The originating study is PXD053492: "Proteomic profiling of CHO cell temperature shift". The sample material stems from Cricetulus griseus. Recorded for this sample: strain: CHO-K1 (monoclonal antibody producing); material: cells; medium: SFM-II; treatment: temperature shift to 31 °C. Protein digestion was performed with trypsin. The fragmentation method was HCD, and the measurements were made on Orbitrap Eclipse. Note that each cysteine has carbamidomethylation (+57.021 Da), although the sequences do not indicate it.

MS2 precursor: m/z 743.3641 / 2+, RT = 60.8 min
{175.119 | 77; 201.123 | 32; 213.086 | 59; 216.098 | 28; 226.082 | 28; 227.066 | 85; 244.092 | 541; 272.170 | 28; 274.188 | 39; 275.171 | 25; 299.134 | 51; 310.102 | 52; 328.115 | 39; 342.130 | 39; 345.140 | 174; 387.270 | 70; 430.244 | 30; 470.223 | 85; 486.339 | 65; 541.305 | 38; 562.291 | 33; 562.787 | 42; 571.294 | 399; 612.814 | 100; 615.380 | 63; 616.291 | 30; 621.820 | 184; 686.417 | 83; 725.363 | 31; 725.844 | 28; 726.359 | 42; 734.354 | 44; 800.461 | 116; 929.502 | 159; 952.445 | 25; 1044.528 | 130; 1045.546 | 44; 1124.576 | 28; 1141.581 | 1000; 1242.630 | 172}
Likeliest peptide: DQTPDENAEVIVR (confidence 99%)
PTMs: none; Chemical formula: C61H100N18O25; Calculated monoisotopic mass: 1484.7107 Da; Error: +2.0 ppm; Matched intensity: 87%; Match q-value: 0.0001; Measured neutral mass: 1484.714 Da; Residues whose order the peaks leave open: D1-Q2
Annotated peaks:
ion	m/z
y1	175.119
int PD	213.086
a2	216.098
b2-H2O	226.082
b2-NH3	227.066
b2	244.092
y2	274.188
b3-NH3	328.115
int PDE	342.130
b3	345.140
y3	387.270
y4	486.339
y10-H2O++	562.291
y10-NH3++	562.787
y10++	571.294
y11-H2O++	612.814
y5	615.380
y11++	621.820
y6	686.417
precursor-H2O++	734.354
y7	800.461
y8	929.502
y9	1044.528
y10	1141.581
y11	1242.630